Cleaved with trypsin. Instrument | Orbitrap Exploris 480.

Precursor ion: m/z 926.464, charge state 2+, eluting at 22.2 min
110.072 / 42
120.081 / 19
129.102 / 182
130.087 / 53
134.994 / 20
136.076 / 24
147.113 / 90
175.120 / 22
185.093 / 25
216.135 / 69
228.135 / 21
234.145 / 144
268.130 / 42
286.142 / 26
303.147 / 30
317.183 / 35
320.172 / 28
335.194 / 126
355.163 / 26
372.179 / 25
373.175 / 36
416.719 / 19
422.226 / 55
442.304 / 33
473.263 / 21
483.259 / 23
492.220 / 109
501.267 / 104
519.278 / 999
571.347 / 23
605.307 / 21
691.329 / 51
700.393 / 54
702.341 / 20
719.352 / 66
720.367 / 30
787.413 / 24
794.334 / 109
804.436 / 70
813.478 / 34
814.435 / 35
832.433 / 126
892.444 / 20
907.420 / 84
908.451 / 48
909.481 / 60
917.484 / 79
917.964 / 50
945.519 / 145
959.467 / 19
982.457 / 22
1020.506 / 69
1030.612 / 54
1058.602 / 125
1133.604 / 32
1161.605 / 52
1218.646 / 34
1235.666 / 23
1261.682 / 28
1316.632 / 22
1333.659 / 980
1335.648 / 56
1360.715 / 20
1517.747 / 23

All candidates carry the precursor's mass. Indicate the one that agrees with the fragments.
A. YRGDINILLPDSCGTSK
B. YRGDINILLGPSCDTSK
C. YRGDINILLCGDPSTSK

Pick C, YRGDINILLCGDPSTSK.

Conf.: very high
Labelled peaks:
  129.102 y1-H2O
  130.087 y1-NH3
  136.076 imm(Y)
  147.113 y1
  185.093 int(PS)
  216.135 y2-H2O
  228.135 int(IN)
  234.145 y2
  286.142 int(GDI)
  303.147 b2-NH3
  317.183 y3-H2O
  320.172 b2
  335.194 y3
  373.175 int(PSTS)
  422.226 y4
  473.263 b8++
  492.220 b4
  501.267 y5-H2O
  519.278 y5
  605.307 b5
  691.329 y7
  719.352 b6
  794.334 y8
  804.436 a7
  832.433 b7
  907.420 y9
  917.964 precursor-NH3++
  945.519 b8
  1020.506 y10
  1030.612 a9
  1058.602 b9
  1133.604 y11
  1161.605 b10
  1218.646 b11
  1316.632 b12-NH3
  1333.659 b12
  1360.715 y13
  1517.747 b14